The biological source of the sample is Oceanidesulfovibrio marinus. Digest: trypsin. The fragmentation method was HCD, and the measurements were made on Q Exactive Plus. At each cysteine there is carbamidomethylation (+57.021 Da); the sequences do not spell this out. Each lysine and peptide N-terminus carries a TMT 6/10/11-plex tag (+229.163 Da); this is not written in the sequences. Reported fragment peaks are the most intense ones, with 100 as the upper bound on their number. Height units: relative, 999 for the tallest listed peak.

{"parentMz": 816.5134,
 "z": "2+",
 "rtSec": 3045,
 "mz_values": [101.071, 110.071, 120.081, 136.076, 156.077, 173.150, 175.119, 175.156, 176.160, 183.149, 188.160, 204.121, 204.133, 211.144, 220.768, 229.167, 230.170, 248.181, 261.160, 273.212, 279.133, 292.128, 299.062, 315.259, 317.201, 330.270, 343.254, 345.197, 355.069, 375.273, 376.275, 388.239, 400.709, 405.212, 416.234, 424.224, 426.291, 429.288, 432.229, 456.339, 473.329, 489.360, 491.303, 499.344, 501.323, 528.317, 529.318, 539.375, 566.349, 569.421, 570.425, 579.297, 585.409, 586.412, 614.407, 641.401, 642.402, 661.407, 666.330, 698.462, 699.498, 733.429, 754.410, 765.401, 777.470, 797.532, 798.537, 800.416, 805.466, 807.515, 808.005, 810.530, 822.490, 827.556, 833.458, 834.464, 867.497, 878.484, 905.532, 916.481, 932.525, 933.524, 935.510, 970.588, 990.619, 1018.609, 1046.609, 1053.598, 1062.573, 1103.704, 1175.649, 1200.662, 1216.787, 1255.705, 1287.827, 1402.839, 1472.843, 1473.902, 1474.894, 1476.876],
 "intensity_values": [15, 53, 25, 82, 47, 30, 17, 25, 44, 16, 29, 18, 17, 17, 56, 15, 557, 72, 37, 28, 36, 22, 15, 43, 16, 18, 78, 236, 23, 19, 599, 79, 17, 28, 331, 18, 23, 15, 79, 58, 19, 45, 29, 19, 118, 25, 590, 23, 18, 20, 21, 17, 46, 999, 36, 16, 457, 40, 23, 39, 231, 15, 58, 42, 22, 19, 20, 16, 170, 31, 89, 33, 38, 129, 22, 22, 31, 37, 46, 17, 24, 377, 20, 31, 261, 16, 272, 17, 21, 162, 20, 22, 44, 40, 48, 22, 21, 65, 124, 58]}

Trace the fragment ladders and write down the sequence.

The precursor at m/z 816.5134, charge 2+, has a neutral mass of 1631.012 Da.

In the y series, reading runs from the C-terminus and begins at water plus a proton (19.018):
y1 376.275: +357.257 = K(+229.16)
y2 489.360: +113.085 = L/I
y3 586.412: +97.052 = P
y4 699.498: +113.086 = L/I
y5 827.556: +128.058 = Q
y6 990.619: +163.063 = Y
y7 1103.704: +113.085 = L/I
y8 1216.787: +113.083 = L/I
y9 1287.827: +71.040 = A
Subtract the last y ion from the whole peptide (MH+): 344.19 = D with the terminal +229.16

b series, read from the N-terminus, starting from a proton (1.007):
b1 345.197: +344.190 = D with the terminal +229.16
b2 416.234: +71.037 = A
b3 529.318: +113.084 = L/I
b4 642.402: +113.084 = L/I
b5 805.466: +163.064 = Y
b6 933.524: +128.058 = Q
b7 1046.609: +113.085 = L/I
Final b -> MH+ less water: 567.40 = an unresolved gap

matched_peptide = DAIIYQLPLK; calculated_mass = 1631.006 Da. These steps cannot tell L from I.

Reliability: 99%
Fragment annotation: [(101.071, "immonium Q"), (136.076, "immonium Y"), (183.149, "internal-LP-CO"), (211.144, "internal-LP"), (230.170, "tag ion"), (292.128, "internal-YQ"), (317.201, "a1"), (345.197, "b1"), (376.275, "y1"), (388.239, "a2"), (405.212, "internal-IYQ"), (416.234, "b2"), (489.360, "y2"), (501.323, "a3"), (529.318, "b3"), (586.412, "y3"), (614.407, "a4"), (642.402, "b4"), (699.498, "y4"), (777.470, "a5"), (805.466, "b5"), (808.005, "p-NH3++"), (810.530, "y5-NH3"), (827.556, "y5"), (905.532, "a6"), (933.524, "b6"), (990.619, "y6"), (1018.609, "a7"), (1046.609, "b7"), (1103.704, "y7"), (1216.787, "y8"), (1287.827, "y9")]